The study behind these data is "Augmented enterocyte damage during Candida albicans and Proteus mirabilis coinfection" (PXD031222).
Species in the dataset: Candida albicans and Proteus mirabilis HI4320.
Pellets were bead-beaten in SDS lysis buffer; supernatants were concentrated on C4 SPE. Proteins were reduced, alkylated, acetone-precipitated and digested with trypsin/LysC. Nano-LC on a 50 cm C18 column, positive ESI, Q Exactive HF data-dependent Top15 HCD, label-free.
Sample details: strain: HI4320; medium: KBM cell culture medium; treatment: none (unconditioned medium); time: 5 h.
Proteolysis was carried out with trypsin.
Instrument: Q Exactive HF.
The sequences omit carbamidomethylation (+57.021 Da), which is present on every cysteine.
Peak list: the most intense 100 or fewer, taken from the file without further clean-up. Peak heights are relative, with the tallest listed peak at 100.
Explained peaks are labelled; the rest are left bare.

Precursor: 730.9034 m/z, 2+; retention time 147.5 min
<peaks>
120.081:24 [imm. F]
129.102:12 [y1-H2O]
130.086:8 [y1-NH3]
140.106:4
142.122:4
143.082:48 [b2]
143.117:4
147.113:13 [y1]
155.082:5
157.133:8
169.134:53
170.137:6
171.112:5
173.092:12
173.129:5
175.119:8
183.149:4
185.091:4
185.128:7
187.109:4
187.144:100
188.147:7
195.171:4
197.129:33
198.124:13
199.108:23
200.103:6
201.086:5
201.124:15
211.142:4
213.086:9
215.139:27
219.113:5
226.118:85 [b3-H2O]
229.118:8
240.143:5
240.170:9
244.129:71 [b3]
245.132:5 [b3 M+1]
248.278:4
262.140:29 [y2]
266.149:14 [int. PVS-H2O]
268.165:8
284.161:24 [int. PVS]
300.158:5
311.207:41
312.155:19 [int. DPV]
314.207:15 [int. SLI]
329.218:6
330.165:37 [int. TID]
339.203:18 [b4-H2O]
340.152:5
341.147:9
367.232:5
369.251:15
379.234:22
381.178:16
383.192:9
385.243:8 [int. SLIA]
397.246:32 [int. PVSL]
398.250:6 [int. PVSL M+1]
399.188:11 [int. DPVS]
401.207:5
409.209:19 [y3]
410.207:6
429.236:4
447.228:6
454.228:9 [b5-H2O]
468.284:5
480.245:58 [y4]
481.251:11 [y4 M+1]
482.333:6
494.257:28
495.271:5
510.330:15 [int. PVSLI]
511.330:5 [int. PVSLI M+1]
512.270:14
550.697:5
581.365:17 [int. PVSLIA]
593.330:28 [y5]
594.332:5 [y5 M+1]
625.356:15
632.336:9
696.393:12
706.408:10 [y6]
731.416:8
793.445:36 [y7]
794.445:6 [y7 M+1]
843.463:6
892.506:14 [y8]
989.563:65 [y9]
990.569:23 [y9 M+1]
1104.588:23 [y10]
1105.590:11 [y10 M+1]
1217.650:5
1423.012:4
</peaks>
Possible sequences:
#1 AATIDPVSLIAFDK: very strong
Modified residues: none
Formula: C67H109N15O21
Monoisotopic mass: 1459.7922 Da
Intensity explained: 55%
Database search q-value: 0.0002
From protein: Large ribosomal subunit protein uL4 (rplD, B4F1I5)
Organism: Proteus mirabilis
Measured neutral mass: 1459.792 Da
Cleavage: one end was not made by the enzyme
Residues the ladder does not order: none